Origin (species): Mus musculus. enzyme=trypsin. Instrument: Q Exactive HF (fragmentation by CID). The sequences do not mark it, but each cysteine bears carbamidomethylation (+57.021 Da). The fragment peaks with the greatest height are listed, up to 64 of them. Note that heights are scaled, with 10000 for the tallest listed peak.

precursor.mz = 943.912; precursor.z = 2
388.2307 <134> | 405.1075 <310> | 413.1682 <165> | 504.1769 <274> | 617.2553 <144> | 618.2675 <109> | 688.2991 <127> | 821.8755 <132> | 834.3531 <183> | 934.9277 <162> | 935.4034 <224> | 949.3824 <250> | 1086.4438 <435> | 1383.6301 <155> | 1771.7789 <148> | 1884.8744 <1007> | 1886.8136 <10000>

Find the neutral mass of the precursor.
The calculation (m/z − 1.00728) × 2 returns 1885.809 Da.

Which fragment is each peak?
388.2307 -> y3 | 834.3531 -> y7 | 949.3824 -> y8 | 1086.4438 -> y9 | 1383.6301 -> y12 | 821.8755 -> y14++ | 1771.7789 -> y15 | 405.1075 -> b3 | 504.1769 -> b4 | 617.2553 -> b5 | 688.2991 -> b6 | 935.4034 -> precursor-NH3++ | 1886.8136 -> precursor

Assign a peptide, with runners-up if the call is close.
DECVIALHDCNGDVNR
Confidence: almost certain

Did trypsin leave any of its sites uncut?
Count: 0.